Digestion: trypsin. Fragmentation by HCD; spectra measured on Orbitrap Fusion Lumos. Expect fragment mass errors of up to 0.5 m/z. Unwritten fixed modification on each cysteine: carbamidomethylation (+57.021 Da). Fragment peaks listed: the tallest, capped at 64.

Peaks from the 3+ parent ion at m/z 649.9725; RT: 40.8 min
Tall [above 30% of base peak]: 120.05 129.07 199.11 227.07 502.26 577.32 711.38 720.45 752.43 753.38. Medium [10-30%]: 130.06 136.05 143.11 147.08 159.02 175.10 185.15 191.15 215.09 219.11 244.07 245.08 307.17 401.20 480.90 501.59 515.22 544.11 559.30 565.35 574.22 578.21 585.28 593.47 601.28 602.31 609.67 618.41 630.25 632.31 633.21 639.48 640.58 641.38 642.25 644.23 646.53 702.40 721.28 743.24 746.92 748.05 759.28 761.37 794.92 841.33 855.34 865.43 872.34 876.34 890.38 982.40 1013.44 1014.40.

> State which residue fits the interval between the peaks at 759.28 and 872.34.
The spacing of 113.06 matches leucine or isoleucine (L/I), whose residue mass is 113.08.

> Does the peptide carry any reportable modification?
Yes, report oxidation on M7.

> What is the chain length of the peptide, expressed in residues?
Length: 16 residues.

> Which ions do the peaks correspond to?
m/z 175.10: y1
m/z 401.20: y3
m/z 630.25: y5
m/z 759.28: y6
m/z 872.34: y7
m/z 501.59: y8++
m/z 639.48: y10++
m/z 752.43: y12++
m/z 502.26: y12+++
m/z 865.43: y14++
m/z 577.32: y14+++
m/z 219.11: b2
m/z 191.15: a2
m/z 644.23: p-H2O+++
m/z 120.05: imm. F

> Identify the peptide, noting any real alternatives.
FAPEPEM[Oxidation]EEIETKPER, very high, 98%

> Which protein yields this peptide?
PDZ domain-containing protein (A0A913YDQ7), residues 821 to 836.